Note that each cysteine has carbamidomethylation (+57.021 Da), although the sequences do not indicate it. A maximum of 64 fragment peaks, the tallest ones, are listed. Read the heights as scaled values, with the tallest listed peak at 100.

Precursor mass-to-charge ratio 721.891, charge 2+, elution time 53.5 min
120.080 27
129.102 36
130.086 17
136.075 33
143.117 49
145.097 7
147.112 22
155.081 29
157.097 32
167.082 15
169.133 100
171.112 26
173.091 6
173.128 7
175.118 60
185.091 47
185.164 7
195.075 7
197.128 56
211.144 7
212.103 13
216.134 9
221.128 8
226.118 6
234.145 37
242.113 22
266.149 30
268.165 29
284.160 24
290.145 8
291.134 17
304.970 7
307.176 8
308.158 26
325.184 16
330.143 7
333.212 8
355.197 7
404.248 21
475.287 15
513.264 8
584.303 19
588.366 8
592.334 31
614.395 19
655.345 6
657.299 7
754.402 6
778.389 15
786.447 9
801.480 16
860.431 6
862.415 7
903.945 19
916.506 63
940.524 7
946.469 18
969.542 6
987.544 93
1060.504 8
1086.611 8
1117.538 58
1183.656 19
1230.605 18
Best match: ATSPVAN[Deamidated]GGVLAAVSK, almost certain, 99%
Modifications: deamidation on N7
Intensity explained: 41%
Bond coverage: 12 of 15
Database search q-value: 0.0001
Order taken from the database: A1-T2, G8-V10
Fragment ions: 987.54 (y11) | 916.51 (y10) | 234.15 (y2) | 129.10 (y1-H2O) | 592.33 (y13^2+) | 266.15 (int. SPV-H2O) | 155.08 (b2-H2O) | 268.17 (int. PVA) | 284.16 (int. SPV) | 147.11 (y1) | 242.11 (b3-H2O) | 404.25 (y4) | 1183.66 (y13) | 130.09 (y1-NH3) | 801.48 (y9) | 475.29 (y5) | 216.13 (y2-H2O) | 333.21 (y3) | 588.37 (y6) | 1086.61 (y12) | 355.20 (int. SPVA) | 145.10 (a2) | 173.09 (b2) | 969.54 (y11-H2O)

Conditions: Sampled organism(s): Mus musculus. Sample conditions: material: male germ cells; fraction: fraction 3. Cleaved with trypsin. Mass spectrometer Q Exactive HF, fragmentation HCD.